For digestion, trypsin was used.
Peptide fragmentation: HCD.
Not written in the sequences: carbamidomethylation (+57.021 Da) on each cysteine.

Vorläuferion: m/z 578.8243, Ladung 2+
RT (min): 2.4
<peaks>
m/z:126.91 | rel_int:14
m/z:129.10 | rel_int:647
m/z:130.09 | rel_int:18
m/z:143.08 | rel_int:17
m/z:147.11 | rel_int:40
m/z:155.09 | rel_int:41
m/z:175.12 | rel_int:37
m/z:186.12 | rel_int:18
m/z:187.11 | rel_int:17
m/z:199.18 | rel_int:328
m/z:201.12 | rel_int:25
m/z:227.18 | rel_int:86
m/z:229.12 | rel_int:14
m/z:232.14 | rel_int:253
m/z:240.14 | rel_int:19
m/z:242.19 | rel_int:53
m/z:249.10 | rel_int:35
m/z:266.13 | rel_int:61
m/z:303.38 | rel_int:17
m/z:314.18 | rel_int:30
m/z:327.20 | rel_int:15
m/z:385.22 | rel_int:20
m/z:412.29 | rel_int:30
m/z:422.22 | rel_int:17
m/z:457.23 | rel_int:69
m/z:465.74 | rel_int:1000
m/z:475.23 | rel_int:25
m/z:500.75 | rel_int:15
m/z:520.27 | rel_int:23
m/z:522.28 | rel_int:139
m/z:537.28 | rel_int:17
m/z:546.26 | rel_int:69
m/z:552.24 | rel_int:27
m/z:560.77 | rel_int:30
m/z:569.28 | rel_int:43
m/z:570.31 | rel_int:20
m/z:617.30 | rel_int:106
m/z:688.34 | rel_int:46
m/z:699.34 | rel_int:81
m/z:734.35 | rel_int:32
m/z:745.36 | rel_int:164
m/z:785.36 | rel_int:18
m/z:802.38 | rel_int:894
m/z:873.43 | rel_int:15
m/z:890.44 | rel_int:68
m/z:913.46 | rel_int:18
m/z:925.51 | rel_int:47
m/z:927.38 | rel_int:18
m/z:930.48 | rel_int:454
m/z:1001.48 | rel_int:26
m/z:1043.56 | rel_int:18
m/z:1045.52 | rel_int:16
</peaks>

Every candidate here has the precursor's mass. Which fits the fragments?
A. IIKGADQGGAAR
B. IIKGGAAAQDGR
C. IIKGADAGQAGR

Choose B, IIKGGAAAQDGR. Matches (b and y ions) = 9 for A, 15 for B and 11 for C.

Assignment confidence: 0.99
Fragment matches: 175.12 = y(1), 232.14 = y(2), 475.23 = y(4), 546.26 = y(5), 617.30 = y(6), 688.34 = y(7), 745.36 = y(8), 802.38 = y(9), 930.48 = y(10), 465.74 = y(10)++, 1043.56 = y(11), 522.28 = y(11)++, 227.18 = b(2), 412.29 = b(4), 925.51 = b(10), 913.46 = y(10)-NH3, 457.23 = y(10)-NH3++, 199.18 = a(2), 570.31 = precursor-NH3++, 143.08 = internal AA, 186.12 = internal KG, 242.19 = internal IK, 314.18 = internal KGGA